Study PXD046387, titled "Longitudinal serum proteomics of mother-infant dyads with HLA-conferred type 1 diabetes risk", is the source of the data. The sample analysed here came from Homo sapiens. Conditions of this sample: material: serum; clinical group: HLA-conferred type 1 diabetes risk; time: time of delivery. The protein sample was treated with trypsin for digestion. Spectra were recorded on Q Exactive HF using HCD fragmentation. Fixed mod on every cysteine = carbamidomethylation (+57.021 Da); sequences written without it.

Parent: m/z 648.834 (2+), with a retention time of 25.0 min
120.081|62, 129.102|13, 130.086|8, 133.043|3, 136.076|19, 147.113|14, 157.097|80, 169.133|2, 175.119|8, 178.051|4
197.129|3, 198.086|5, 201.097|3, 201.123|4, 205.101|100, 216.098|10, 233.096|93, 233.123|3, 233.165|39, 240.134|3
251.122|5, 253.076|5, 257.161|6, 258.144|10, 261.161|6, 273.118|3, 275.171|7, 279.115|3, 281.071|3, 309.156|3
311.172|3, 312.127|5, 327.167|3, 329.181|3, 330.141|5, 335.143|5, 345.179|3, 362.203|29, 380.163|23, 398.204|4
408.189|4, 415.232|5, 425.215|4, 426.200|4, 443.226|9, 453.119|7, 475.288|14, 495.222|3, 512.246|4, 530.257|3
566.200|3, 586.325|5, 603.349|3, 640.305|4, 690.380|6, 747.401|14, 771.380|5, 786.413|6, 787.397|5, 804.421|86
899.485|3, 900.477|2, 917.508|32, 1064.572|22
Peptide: TMFIGGSQLSQK
Probability correct: 0.99
Mods: none; Chemical formula: C56H93N15O18S; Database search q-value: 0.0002; Observed mass: 1295.653 Da; Residues the ladder does not order: T1-M2
Explained peaks:
immonium F	120.081
y1-H2O	129.102
y1-NH3	130.086
y1	147.113
int(SQ-H2O)	198.086
int(LS)	201.123
a2	205.101
int(SQ)	216.098
b2	233.096
int(FI-CO)	233.165
int(MF-CO)	251.122
y2-H2O	257.161
y2-NH3	258.144
int(FI)	261.161
int(GSQ)	273.118
y2	275.171
int(MF)	279.115
int(SQL-H2O)	311.172
int(SQL)	329.181
int(GGSQ)	330.141
y3-NH3	345.179
y3	362.203
b3	380.163
y4	475.288
y5-NH3	586.325
y5	603.349
y6	690.380
y7	747.401
y8-H2O	786.413
y8-NH3	787.397
y8	804.421
y9-NH3	900.477
y9	917.508
y10	1064.572